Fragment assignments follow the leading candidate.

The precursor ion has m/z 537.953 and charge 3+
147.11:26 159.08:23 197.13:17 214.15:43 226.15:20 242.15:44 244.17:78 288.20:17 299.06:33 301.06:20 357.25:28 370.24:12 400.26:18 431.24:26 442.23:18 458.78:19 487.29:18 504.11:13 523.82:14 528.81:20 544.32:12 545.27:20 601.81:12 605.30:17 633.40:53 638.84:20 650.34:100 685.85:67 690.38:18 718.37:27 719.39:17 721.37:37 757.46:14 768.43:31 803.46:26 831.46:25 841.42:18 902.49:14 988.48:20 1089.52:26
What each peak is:
y4: 431.24
y5: 544.32
y7: 841.42
y8: 988.48
y9: 1089.52
y9²⁺: 545.27
y10²⁺: 601.81
y11²⁺: 650.34
y12²⁺: 685.85
y13²⁺: 721.37
b2: 242.15
a2: 214.15
Suggested sequence: [Carbamidomethyl]-IAAPLTFC[Carbamidomethyl]HIAQGR (prob. 75%)
Measured neutral mass: 1610.837 Da

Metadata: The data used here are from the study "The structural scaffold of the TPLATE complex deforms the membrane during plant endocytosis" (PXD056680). Species of origin: Arabidopsis thaliana. Digestion was done with trypsin.